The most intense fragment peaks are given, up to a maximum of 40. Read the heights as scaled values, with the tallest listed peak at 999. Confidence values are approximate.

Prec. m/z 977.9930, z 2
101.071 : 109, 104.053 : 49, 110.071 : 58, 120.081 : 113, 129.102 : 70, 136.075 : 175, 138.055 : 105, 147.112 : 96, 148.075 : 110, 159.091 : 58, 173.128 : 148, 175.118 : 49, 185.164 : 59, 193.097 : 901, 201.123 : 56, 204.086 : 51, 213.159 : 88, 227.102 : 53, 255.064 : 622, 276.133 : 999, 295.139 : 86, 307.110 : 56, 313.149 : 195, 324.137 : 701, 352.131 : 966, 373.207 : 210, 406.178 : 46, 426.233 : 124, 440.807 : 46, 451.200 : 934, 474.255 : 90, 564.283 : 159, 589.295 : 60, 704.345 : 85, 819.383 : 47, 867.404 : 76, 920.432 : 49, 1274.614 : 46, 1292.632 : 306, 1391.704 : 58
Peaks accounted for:
ion	m/z
immonium Q	101.071
immonium M	104.053
y(1)-18	129.102
immonium Y	136.075
y(1)	147.112
internal VL-28	185.164
a(1)	193.097
internal VL	213.159
internal PE	227.102
internal PSQ-18	295.139
internal PSQ	313.149
a(2)	324.137
b(2)	352.131
y(3)	373.207
internal PSQL	426.233
b(3)	451.200
y(4)	474.255
b(4)	564.283
internal PSQLY	589.295
y(6)	704.345
y(7)	867.404
y(11)-18	1274.614
y(11)	1292.632
y(12)	1391.704
Top candidate: [Carbamidomethyl]-YMVLVPSQLYTETPEK (confidence 70%); or YM[Carbamidomethyl]VLVPSQLYTETPEK (confidence 5%); or none of these (confidence 25%)
The peaks do not settle the modification site.
Neutral mass: 1953.971 Da

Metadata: Sample source (organism): Rattus norvegicus. Recorded for this sample: method: nanoLC-MS/MS, data-dependent acquisition, label-free. Digest: trypsin.